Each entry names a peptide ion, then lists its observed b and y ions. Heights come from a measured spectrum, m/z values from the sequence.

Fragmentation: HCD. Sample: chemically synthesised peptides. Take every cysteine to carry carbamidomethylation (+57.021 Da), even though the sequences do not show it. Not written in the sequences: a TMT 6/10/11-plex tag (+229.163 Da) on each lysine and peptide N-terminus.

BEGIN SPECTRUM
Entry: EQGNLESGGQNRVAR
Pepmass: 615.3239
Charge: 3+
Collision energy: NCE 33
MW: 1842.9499
> 175.119 49 "y1"
> 246.156 6 "y2"
> 251.166 3 "y4^2+"
> 308.188 2 "y5^2+"
> 345.224 7 "y3"
> 359.213 17 "b1"
> 372.217 3 "y6^2+"
> 400.728 2 "y7^2+"
> 429.239 6 "y8^2+"
> 472.755 100 "y9^2+"
> 487.271 9 "b2"
> 537.276 4 "y10^2+"
> 544.293 6 "b3"
> 593.818 4 "y11^2+"
> 650.839 3 "y12^2+"
> 658.336 36 "b4"
> 679.350 9 "y13^2+"
> 743.379 16 "y14^2+"
> 771.420 15 "b5"
> 799.908 6 "b13^2+"
> 835.426 28 "b14^2+"
> 900.462 20 "b6"
> 944.502 2 "y9"
> 987.494 2 "b7"
END SPECTRUM

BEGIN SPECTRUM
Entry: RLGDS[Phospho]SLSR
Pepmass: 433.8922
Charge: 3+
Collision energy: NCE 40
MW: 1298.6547
> 175.119 89 "y1"
> 193.639 33 "b1^2+"
> 262.151 47 "y2"
> 278.692 7 "b3^2+"
> 336.206 100 "b4^2+"
> 375.235 33 "y3"
> 386.271 4 "b1"
> 462.267 37 "y4"
> 556.377 7 "b3"
END SPECTRUM

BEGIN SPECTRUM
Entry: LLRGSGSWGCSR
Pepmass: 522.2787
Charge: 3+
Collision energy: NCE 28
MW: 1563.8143
> 175.119 80 "y1"
> 262.151 7 "y2"
> 306.723 33 "b3^2+"
> 333.145 7 "y5^2+"
> 335.234 7 "b4^2+"
> 343.254 27 "b1"
> 407.261 7 "b6^2+"
> 422.182 13 "y3"
> 450.777 20 "b7^2+"
> 456.338 20 "b2"
> 479.203 100 "y4"
> 543.817 27 "b8^2+"
> 572.327 67 "b9^2+"
> 611.791 20 "y11^2+"
> 652.343 47 "b10^2+"
> 665.282 47 "y5"
> 695.859 33 "b11^2+"
> 752.314 20 "y6"
> 809.336 27 "y7"
> 896.368 13 "y8"
> 953.389 40 "y9"
END SPECTRUM

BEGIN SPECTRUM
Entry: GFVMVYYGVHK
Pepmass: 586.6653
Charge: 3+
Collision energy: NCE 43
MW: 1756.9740
> 257.171 42 "y2^2+"
> 287.192 10 "b1"
> 306.705 1 "y3^2+"
> 335.216 1 "y4^2+"
> 376.276 100 "y1"
> 416.748 2 "y5^2+"
> 434.260 30 "b2"
> 513.335 40 "y2"
> 533.328 63 "b3"
> 612.403 5 "y3"
> 664.369 81 "b4"
> 669.424 15 "y4"
> 763.437 38 "b5"
> 832.488 6 "y5"
> 926.501 9 "b6"
> 995.551 2 "y6"
> 1089.564 2 "b7"
> 1146.586 2 "b8"
END SPECTRUM

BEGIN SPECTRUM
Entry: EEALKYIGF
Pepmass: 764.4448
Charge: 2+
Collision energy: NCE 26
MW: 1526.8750
> 359.213 11 "b1"
> 488.255 13 "b2"
> 515.321 23 "b5^2+"
> 559.292 7 "b3"
> 596.853 44 "b6^2+"
> 653.395 100 "b7^2+"
> 672.377 8 "b4"
> 681.905 30 "b8^2+"
> 856.513 6 "y5"
> 969.597 4 "y6"
> 1029.635 2 "b5"
> 1040.634 7 "y7"
> 1169.677 7 "y8"
> 1192.698 1 "b6"
END SPECTRUM

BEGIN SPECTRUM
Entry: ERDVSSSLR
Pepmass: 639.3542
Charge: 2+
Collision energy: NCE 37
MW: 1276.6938
> 175.119 60 "y1"
> 288.203 3 "y2"
> 359.213 11 "b1"
> 452.240 3 "b6^2+"
> 460.251 15 "y8^2+"
> 462.267 4 "y4"
> 495.756 5 "b7^2+"
> 515.314 9 "b2"
> 552.298 9 "b8^2+"
> 630.341 100 "b3"
> 648.367 42 "y6"
> 763.394 16 "y7"
> 816.441 4 "b5"
> 990.505 13 "b7"
END SPECTRUM

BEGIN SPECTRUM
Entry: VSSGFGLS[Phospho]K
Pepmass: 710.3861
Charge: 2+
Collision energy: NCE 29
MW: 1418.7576
> 329.239 96 "b1"
> 376.276 100 "y1"
> 416.271 34 "b2"
> 503.303 22 "b3"
> 543.274 8 "y2"
> 560.324 20 "b4"
> 707.393 29 "b5"
> 713.380 8 "y4"
> 764.414 14 "b6"
> 877.498 18 "b7"
> 917.469 5 "y6"
> 1091.534 11 "y8"
END SPECTRUM

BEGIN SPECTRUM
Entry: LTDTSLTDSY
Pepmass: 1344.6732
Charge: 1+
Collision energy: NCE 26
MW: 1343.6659
> 343.254 12 "b1"
> 444.302 10 "b2"
> 559.329 51 "b3"
> 660.377 19 "b4"
> 747.409 29 "b5"
> 860.493 42 "b6"
> 961.540 29 "b7"
> 1002.426 2 "y9"
> 1076.567 100 "b8"
> 1163.599 28 "b9"
END SPECTRUM

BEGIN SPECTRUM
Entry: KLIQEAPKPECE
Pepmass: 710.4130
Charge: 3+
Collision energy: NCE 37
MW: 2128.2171
> 148.060 3 "y1"
> 294.218 34 "b1^2+"
> 308.091 39 "y2"
> 350.760 62 "b2^2+"
> 407.302 59 "b3^2+"
> 471.331 62 "b4^2+"
> 494.752 4 "y6^2+"
> 530.271 2 "y7^2+"
> 534.186 41 "y4"
> 535.852 100 "b5^2+"
> 571.371 40 "b6^2+"
> 587.428 25 "b1"
> 619.897 4 "b7^2+"
> 700.512 17 "b2"
> 798.526 10 "b8^2+"
> 813.596 13 "b3"
> 891.444 12 "y5"
> 941.655 11 "b4"
> 988.497 38 "y6"
> 1059.534 14 "y7"
> 1070.697 19 "b5"
> 1141.734 12 "b6"
> 1188.577 3 "y8"
> 1316.635 4 "y9"
END SPECTRUM

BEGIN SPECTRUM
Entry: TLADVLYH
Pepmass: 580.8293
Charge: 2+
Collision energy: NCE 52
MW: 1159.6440
> 156.077 94 "y1"
> 319.140 4 "y2"
> 331.218 30 "b1"
> 444.302 20 "b2"
> 515.339 15 "b3"
> 630.366 100 "b4"
> 729.434 4 "b5"
END SPECTRUM

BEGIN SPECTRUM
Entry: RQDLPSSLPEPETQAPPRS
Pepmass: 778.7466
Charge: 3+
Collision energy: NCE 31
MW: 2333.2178
> 315.182 54 "b3^2+"
> 359.204 1 "y3"
> 371.724 13 "b4^2+"
> 378.704 1 "y7^2+"
> 420.250 3 "b5^2+"
> 456.257 25 "y4"
> 463.766 9 "b6^2+"
> 491.751 50 "y9^2+"
> 507.283 50 "b7^2+"
> 527.294 10 "y5"
> 563.825 100 "b8^2+"
> 604.799 37 "y11^2+"
> 612.351 12 "b9^2+"
> 629.357 11 "b3"
> 655.352 5 "y6"
> 661.341 4 "y12^2+"
> 676.872 78 "b10^2+"
> 742.441 7 "b4"
> 756.400 19 "y7"
> 789.920 12 "b12^2+"
> 796.899 2 "y15^2+"
> 840.444 2 "b13^2+"
> 853.441 2 "y16^2+"
> 885.442 5 "y8"
> 904.473 11 "b14^2+"
> 926.526 3 "b6"
> 939.992 14 "b15^2+"
> 982.495 76 "y9"
> 1013.558 13 "b7"
> 1111.538 13 "y10"
> 1126.642 43 "b8"
> 1208.591 83 "y11"
> 1321.675 1 "y12"
> 1352.737 12 "b10"
> 1408.707 2 "y13"
> 1592.792 5 "y15"
> 1705.875 7 "y16"
END SPECTRUM

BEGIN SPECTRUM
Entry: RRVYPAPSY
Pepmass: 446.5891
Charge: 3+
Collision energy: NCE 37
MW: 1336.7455
> 182.081 25 "y1"
> 269.113 4 "y2"
> 271.690 5 "b2^2+"
> 321.224 4 "b3^2+"
> 366.166 5 "y3"
> 386.271 1 "b1"
> 402.756 13 "b4^2+"
> 451.282 49 "b5^2+"
> 486.801 100 "b6^2+"
> 535.327 11 "b7^2+"
> 542.372 1 "b2"
> 578.843 8 "b8^2+"
> 804.504 2 "b4"
> 901.557 4 "b5"
> 972.594 2 "b6"
END SPECTRUM